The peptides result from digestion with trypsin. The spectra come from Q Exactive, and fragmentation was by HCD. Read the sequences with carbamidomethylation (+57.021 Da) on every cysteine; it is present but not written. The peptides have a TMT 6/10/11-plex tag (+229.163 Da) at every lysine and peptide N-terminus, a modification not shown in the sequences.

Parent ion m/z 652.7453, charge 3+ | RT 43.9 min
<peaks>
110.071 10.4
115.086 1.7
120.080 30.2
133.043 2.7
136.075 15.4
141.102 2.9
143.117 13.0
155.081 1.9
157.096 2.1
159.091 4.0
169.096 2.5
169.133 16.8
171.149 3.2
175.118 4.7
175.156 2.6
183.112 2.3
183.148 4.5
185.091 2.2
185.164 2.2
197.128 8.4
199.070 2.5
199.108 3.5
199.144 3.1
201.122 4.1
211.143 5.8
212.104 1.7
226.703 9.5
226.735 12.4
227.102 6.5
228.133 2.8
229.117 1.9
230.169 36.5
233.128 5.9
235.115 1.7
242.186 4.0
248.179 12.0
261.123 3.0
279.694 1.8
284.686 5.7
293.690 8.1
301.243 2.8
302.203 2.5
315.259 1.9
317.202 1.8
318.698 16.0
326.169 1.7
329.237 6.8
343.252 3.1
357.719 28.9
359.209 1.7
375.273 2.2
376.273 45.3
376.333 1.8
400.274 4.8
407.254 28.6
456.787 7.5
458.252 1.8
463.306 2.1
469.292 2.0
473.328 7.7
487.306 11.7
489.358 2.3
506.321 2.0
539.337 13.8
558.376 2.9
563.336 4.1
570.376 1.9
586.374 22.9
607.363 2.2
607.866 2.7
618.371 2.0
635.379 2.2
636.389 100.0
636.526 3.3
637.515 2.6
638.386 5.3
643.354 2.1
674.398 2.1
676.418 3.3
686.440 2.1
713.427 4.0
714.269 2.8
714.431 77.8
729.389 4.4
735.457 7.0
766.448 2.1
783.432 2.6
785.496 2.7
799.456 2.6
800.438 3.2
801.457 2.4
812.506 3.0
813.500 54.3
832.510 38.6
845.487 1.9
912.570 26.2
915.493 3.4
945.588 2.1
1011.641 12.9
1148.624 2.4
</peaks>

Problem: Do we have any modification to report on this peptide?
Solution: No, nothing to report.

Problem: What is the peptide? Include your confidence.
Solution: VASVQVVVIPVPYK - very high, 99%

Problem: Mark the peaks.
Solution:
636.389,y3
714.431,b5
813.500,b6
376.273,y1
832.510,y5
230.169,tag ion
912.570,b7
586.374,b4
169.133,internal PV-CO
318.698,y3++
136.075,imm(Y)
539.337,y2
1011.641,b8
487.306,b3
197.128,internal PV
735.457,y4
329.237,b1
233.128,internal PY-CO
211.143,internal IP
400.274,b2
183.148,internal IP-CO
171.149,internal VV-CO
199.144,internal VV
261.123,internal PY
558.376,a4
228.133,internal VQ
301.243,a1
785.496,a6
686.440,a5
945.588,y6
469.292,b3-H2O
618.371,y3-H2O